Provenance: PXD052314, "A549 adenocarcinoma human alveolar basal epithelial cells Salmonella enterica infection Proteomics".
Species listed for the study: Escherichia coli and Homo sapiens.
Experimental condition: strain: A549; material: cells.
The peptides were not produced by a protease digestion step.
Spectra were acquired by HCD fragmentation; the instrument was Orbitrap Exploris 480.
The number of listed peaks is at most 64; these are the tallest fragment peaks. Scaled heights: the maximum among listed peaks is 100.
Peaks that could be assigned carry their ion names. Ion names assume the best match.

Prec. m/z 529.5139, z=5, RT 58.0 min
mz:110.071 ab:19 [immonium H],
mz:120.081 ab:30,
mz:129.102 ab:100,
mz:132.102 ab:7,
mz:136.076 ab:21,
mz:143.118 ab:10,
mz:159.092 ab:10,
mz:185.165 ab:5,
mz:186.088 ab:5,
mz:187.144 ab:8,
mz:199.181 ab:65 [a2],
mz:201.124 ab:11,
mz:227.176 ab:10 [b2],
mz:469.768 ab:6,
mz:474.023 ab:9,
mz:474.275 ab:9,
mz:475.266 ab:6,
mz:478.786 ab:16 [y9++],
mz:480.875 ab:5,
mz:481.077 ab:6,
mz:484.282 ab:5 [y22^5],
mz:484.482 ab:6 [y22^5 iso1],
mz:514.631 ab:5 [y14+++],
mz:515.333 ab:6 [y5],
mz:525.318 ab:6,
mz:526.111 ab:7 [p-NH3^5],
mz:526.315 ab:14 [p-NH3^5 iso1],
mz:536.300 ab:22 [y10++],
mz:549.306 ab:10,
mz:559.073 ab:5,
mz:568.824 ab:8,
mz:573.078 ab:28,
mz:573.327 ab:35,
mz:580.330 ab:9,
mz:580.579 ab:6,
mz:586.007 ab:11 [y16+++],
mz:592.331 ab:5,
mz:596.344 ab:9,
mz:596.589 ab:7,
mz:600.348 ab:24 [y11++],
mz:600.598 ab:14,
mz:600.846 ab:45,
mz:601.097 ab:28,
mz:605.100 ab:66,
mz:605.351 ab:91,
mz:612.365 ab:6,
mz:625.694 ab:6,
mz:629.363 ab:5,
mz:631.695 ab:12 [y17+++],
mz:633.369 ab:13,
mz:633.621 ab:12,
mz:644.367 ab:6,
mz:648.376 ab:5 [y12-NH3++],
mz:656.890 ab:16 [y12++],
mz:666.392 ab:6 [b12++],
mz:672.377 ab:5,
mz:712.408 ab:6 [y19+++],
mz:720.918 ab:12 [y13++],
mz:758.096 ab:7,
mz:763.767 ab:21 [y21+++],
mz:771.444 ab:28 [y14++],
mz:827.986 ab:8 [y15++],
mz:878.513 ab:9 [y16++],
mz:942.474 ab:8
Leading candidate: LIKGPNKHTLTQIKDAVRDGLRAV (high, 99%)
Modifications: none; Molecular formula: C116H203N37O33; Precursor mass error: -0.5 ppm; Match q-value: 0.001; Protein match: T-complex protein 1 subunit zeta (CCT6A, P40227); Residues: 375-398; Observed mass: 2642.533 Da